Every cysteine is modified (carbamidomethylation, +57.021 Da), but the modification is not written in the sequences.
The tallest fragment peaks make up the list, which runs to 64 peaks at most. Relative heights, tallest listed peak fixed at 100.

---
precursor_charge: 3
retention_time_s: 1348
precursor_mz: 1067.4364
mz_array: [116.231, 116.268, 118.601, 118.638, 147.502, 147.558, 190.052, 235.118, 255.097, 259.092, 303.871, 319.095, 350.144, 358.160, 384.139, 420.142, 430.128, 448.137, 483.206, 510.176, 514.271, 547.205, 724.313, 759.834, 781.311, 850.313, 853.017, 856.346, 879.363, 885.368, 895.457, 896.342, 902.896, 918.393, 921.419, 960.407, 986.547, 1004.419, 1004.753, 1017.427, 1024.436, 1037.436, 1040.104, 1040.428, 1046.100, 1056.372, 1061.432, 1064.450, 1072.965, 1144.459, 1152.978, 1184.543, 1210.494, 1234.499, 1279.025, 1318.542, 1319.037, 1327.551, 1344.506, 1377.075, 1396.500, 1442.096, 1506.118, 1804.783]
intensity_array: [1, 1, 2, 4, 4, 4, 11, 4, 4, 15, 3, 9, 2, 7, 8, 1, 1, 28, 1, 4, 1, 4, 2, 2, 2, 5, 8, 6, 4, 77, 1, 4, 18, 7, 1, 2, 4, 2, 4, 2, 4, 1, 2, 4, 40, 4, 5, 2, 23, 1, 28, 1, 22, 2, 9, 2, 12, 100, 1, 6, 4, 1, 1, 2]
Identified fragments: y4+ = 514.271 | y11+ = 1234.499 | y13++ = 724.313 | y14++ = 759.834 | y17+ = 1804.783 | y17++ = 902.896 | y18++ = 960.407 | y20++ = 1024.436 | y21++ = 1072.965 | y22++ = 1152.978 | y23++ = 1210.494 | y24++ = 1279.025 | y25++ = 1327.551 | y26++ = 1377.075 | y26+++ = 918.393 | y28++ = 1506.118 | y28+++ = 1004.419 | b1+ = 190.052 | b2+ = 319.095 | b3+ = 448.137 | b4+ = 547.205 | b6+ = 781.311 | b7+ = 896.342 | b8+ = 1056.372 | b12+ = 1396.500 | y21-NH3++ = 1064.450 | y22-NH3++ = 1144.459 | y25-H2O++ = 1318.542 | y25-NH3++ = 1319.037 | b2-CH4SO+ = 255.097 | b3-CH4SO+ = 384.139 | b3-H2O+ = 430.128 | b4-CH4SO+ = 483.206 | a3+ = 420.142 | p-CH4SO+++ = 1046.100 | p-H2O+++ = 1061.432 | internal-PH = 235.118 | internal-EE = 259.092 | internal-PHD = 350.144 | internal-EEV = 358.160 | internal-PHDC = 510.176 | y28+++ 13C = 1004.753
Top candidate: (+42.01)-M(+15.99)EEVPHDCPGADSAQAGRGASCQGCPNQR [near certain, 99%]
PTMs: acetylation on the N-terminus and oxidation on M1
Chemical formula: C123H194N44O49S4
Calculated mass: 3199.2924 Da
Precursor mass error: -1.6 ppm
Cleavages seen: 15 of 28
Protein: Cytosolic Fe-S cluster assembly factor NUBP1 (NUBP1, P53384)
Species: Homo sapiens
Measured neutral mass: 3199.287 Da

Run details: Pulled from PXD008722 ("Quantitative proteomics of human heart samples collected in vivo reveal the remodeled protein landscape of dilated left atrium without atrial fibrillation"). Biological source: Homo sapiens. Conditions of this sample: material: right atrium biopsy; clinical group: mitral valve regurgitation; fraction: 3. The sample was digested using trypsin. Mass spectrometer Q Exactive, fragmentation HCD.